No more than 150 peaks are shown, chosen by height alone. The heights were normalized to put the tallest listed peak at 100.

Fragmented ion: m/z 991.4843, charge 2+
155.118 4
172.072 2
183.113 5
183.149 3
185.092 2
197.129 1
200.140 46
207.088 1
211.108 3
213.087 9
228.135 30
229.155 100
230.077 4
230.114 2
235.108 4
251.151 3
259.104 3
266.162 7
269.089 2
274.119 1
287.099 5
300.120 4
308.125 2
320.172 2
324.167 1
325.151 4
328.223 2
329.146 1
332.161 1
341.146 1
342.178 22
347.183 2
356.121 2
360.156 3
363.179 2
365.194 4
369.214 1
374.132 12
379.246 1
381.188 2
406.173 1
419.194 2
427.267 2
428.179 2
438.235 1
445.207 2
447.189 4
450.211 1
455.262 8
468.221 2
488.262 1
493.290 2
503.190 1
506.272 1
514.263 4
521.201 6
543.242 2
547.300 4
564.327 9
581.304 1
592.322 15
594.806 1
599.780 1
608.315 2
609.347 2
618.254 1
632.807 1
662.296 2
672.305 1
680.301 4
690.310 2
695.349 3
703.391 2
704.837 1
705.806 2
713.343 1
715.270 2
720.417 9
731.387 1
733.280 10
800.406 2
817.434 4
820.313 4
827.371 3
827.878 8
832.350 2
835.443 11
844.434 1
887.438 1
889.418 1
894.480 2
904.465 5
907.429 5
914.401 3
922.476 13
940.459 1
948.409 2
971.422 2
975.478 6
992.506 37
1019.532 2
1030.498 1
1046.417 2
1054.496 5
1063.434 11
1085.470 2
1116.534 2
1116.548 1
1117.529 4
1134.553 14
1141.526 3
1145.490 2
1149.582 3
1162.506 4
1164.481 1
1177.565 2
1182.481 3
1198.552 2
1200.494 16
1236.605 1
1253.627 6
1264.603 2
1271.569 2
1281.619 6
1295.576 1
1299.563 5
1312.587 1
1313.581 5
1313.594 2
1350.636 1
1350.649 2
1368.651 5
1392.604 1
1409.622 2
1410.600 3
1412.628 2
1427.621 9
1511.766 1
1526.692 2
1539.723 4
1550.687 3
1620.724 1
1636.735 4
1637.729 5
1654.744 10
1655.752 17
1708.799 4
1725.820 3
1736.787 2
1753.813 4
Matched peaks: 172.07 [int GN]; 185.09 [int SP]; 197.13 [int VP]; 200.14 [a2]; 211.11 [b2-NH3]; 213.09 [int PD]; 228.14 [b2]; 229.16 [y2]; 230.08 [int ND]; 235.11 [int FS]; 251.15 [int LH]; 259.10 [int SGN]; 266.16 [int HK]; 287.10 [int GND]; 300.12 [int DSP]; 324.17 [b3-H2O]; 325.15 [b3-NH3]; 328.22 [y3]; 329.15 [int NDV]; 342.18 [b3]; 360.16 [int PDF]; 365.19 [int NLH]; 374.13 [int SGND]; 379.25 [int LHK]; 381.19 [int HKD]; 406.17 [int FSGN]; 427.27 [a4]; 438.24 [b4-NH3]; 447.19 [int SPDF]; 455.26 [b4]; 468.22 [int HKDS]; 493.29 [int NLHK]; 564.33 [a5]; 592.32 [b5]; 618.25 [int PDFSGN]; 632.81 [b11-NH3++]; 703.39 [b6-NH3]; 713.34 [b13++]; 720.42 [b6]; 817.43 [b7-H2O]; 827.88 [b15++]; 835.44 [b7]; 894.48 [a8]; 904.47 [b8-H2O]; 922.48 [b8]; 1019.53 [b9]; 1116.55 [b10-H2O]; 1117.53 [b10-NH3]; 1134.55 [b10]; 1253.63 [a11]; 1264.60 [b11-NH3]; 1281.62 [b11]; 1350.65 [b12-H2O]; 1368.65 [b12]; 1539.72 [b14]; 1636.74 [b15-H2O]; 1637.73 [b15-H2O 13C]; 1654.74 [b15]; 1655.75 [b15 13C]; 1725.82 [a16]; 1736.79 [b16-NH3]; 1753.81 [b16]
Proposed peptide: NINLHKDSPDFSGNDVPL
Reliability: high
Elemental formula: C86H132N24O30
Precursor error: -0.0 ppm
Share of listed intensity explained: 64%
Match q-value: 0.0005
Source protein: 32 kDa beta-galactoside-binding lectin lec-3 (lec-3, Q09581)
Species: Caenorhabditis elegans

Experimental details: Taxonomy: Caenorhabditis elegans. Conditions of this sample: strain: syp-4::ha(ie29); gfp::cosa-1(meIs8); genotype: HA-tagged SYP-4, GFP-tagged COSA-1; material: meiotic nuclei from germline; time: young adult (48 hours after L1); medium: peptone-enriched nematode growth medium with E. coli OP50; treatment: bait: anti-HA antibody (SYP-4::HA); extract: anti-HA immunoprecipitation, in-gel digestion. Proteins were proteolysed with chymotrypsin.